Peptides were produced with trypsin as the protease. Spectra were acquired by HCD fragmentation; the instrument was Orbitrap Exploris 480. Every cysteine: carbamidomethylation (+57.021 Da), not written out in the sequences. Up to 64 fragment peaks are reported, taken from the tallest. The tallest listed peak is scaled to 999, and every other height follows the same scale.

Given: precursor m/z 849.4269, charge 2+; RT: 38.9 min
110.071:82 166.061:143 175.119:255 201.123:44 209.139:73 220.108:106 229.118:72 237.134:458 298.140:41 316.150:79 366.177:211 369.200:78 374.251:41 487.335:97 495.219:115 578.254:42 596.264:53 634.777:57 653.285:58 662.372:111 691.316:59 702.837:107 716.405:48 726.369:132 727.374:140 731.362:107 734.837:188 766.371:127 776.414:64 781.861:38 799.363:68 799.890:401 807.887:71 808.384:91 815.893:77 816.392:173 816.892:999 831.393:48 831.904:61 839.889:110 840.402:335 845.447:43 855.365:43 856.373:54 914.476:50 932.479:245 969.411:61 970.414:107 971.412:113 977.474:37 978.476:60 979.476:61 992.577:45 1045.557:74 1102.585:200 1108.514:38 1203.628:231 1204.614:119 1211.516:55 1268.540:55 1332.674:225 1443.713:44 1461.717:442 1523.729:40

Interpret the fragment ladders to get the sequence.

The precursor ion (m/z 849.4269, charge 2+) has a neutral mass of 1696.839 Da.

The y series goes from the C-terminus, and its starting value is water plus a proton (19.018):
y1 175.119: +156.101 = R
y3 374.251: +199.132 = a gap (could be A + K, in either order)
y4 487.335: +113.084 = L/I
y6 716.405: +229.070 = a gap (could be D + N, in either order)
y7 845.447: +129.042 = E
y8 932.479: +87.032 = S
y9 1045.557: +113.078 = L/I
y10 1102.585: +57.028 = G
y11 1203.628: +101.043 = T
y12 1332.674: +129.046 = E
y13 1461.717: +129.043 = E
Subtract the last y ion from the whole peptide (MH+): 236.13 = a gap (could be H + V, in either order)

Series: b; read from: N-terminus; start: a proton (1.007):
b2 237.134: +236.127 = a gap (could be H + V, in either order)
b3 366.177: +129.043 = E
b4 495.219: +129.042 = E
b5 596.264: +101.045 = T
b6 653.285: +57.021 = G
b7 766.371: +113.086 = L/I
b? 1211.516: +445.145 = residues not identified by this step
b? 1523.729: +312.213 = a gap consistent with R + R
Going from the last b ion to the whole peptide (MH+ minus water): 156.11 = R

Result: (236.127 Da)EETGLSE(229.070 Da)L(199.132 Da)R, incomplete where a mass is shown. Read L as L or I.

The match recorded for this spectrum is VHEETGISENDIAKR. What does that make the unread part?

VH accounts for the 236.127 gap (calc. 236.127).
ND accounts for the 229.070 gap (calc. 229.070).
AK accounts for the 199.132 gap (calc. 199.132).
Calculated mass 1696.838 Da; observed 1696.839 Da.

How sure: 99%
Interpreted peaks: 110.071 = imm H, 175.119 = y(1), 201.123 = int. IS, 209.139 = a(2), 237.134 = b(2), 366.177 = b(3), 374.251 = y(3), 487.335 = y(4), 495.219 = b(4), 578.254 = b(5)-H2O, 596.264 = b(5), 653.285 = b(6), 716.405 = y(6), 731.362 = y(13) 2+, 766.371 = b(7), 799.890 = y(14) 2+, 845.447 = y(7), 914.476 = y(8)-H2O, 932.479 = y(8), 1045.557 = y(9), 1102.585 = y(10), 1203.628 = y(11), 1211.516 = b(11), 1332.674 = y(12), 1443.713 = y(13)-H2O, 1461.717 = y(13), 1523.729 = b(14)
Another precursor seems to contribute: VESLCEHNPM[Oxidation]LGHR, charge 2, m/z 847.89; its peaks: 229.118 = b(2), 316.150 = b(3), 369.200 = y(3), 726.369 = y(6), 855.365 = b(7), 969.411 = b(8), 977.474 = y(8)